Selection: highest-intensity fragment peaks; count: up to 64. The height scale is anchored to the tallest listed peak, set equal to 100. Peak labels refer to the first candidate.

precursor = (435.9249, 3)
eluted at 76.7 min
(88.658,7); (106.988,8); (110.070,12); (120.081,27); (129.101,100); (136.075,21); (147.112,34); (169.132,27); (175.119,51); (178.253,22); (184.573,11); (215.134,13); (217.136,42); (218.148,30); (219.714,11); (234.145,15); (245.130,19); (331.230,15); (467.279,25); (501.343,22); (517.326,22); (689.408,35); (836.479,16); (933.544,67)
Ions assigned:
  147.112 y(1) +K
  218.148 y(2) +A
  331.230 y(3) +L
  501.343 y(5) +AV
  689.408 y(7) +ST
  836.479 y(8) +F
  933.544 y(9) +P
  467.279 y(9)^2+
  245.130 b(2) +IM
  129.101 y(1)-H2O
  217.136 a(2)
  120.081 imm. F
Possible sequences:
#1 IMKPFSTAVLAK (almost certain, 99%)
Formula: C61H104N14O15S
Mass error: +0.2 ppm
Intensity explained: 66%
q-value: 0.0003
Observed mass: 1304.753 Da
Order not fixed by the main ion series: I1-M2, S6-T7, A8-V9

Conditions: Sample conditions: organism: Saccharomyces cerevisiae. Digested with trypsin. These are HCD spectra.